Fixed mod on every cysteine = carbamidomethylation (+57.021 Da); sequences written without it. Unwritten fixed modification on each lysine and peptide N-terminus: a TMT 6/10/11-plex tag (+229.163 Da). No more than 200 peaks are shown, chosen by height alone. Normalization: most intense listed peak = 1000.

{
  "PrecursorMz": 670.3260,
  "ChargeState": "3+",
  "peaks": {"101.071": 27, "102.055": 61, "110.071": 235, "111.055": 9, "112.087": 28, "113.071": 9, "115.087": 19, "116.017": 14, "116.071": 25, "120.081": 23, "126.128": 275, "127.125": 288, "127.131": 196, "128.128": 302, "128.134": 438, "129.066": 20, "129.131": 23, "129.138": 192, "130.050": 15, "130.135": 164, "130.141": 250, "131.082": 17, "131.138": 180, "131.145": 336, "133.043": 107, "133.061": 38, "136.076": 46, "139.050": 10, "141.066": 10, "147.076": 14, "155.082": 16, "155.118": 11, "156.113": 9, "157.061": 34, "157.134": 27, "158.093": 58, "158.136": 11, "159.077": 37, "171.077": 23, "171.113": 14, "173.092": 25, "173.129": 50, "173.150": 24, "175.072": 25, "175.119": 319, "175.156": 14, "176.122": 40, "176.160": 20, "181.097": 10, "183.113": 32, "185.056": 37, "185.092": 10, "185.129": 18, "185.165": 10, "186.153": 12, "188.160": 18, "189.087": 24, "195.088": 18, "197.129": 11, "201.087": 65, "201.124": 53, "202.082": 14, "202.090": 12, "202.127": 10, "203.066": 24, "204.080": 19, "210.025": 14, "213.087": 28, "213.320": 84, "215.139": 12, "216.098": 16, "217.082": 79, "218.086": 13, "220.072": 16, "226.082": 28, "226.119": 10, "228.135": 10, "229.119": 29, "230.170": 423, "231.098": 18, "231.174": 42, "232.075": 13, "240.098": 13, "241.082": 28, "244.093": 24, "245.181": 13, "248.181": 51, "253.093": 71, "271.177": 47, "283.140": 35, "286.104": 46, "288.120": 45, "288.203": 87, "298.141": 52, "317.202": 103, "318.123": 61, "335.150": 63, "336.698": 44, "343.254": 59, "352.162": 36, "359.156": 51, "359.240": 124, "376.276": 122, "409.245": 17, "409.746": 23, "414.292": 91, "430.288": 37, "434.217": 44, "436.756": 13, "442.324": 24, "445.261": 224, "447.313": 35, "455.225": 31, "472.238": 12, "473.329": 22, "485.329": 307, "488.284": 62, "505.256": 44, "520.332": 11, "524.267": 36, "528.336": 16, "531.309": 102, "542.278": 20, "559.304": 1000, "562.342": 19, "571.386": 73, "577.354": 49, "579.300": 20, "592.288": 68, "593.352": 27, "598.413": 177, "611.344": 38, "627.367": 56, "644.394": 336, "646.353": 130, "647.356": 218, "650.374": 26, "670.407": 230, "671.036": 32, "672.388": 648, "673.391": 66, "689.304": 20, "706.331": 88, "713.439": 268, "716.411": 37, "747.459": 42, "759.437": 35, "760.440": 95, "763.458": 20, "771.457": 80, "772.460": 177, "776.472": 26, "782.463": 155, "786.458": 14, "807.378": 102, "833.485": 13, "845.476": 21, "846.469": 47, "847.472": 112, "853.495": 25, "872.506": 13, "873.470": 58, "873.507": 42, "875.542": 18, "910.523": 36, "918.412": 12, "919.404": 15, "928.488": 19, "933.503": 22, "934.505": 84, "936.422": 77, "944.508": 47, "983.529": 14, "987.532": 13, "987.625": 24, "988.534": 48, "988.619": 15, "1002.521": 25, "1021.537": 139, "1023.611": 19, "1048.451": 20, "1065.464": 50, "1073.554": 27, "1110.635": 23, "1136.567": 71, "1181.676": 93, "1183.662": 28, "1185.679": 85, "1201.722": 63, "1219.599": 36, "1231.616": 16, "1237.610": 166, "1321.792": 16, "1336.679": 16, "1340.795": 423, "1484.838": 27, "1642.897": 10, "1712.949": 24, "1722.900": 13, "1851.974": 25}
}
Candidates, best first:
- LAALDCAEETNSAVCR 0.99
Elemental formula: C78[13C]4H138N23[15N]O30S2
Theoretical neutral mass: 2007.9557 Da
Precursor error: +0.3 ppm
Share of listed intensity explained: 38%
Bond coverage: 15 of 15
Organism: Homo sapiens
Neutral mass: 2007.956 Da
Specificity: one end was not made by the enzyme
Explained peaks:
ion	m/z
immonium E	102.055
immonium R-NH3	112.087
tag reporter	126.128
tag reporter	127.125
tag reporter	127.131
tag reporter	128.128
tag reporter	128.134
tag reporter	129.131
tag reporter	129.138
tag reporter	130.135
tag reporter	130.141
tag reporter	131.138
tag reporter	131.145
immonium C(cam)	133.043
y1-NH3+	158.093
y1+	175.119
y1+ 13C	176.122
intact tag	230.170
intact tag 13C	231.174
y2-NH3+	318.123
y2+	335.150
b1+	343.254
b2+	414.292
y3+	434.217
b3+	485.329
y4+	505.256
y5+	592.288
b4+	598.413
y6-NH3+	689.304
y6+	706.331
b5+	713.439
y7+	807.378
a6+	845.476
b6+	873.470
y8-H2O+	918.412
y8+	936.422
b7+	944.508
y9+	1065.464
b8+	1073.554

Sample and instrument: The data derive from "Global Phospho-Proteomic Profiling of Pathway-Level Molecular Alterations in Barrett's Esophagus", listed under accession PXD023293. Species sampled: Homo sapiens. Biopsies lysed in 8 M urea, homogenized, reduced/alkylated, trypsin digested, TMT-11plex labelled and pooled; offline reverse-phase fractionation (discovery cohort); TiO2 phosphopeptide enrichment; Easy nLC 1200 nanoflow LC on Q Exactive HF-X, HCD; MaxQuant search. Recorded for this sample: material: esophageal biopsy; multiplexed: Barrett's esophagus, paired adjacent normal and non-Barrett's control biopsies. The proteins were cleaved with trypsin. Instrument of acquisition: Q Exactive HF-X. The software merged each recognised isotope cluster into one peak at charge 1.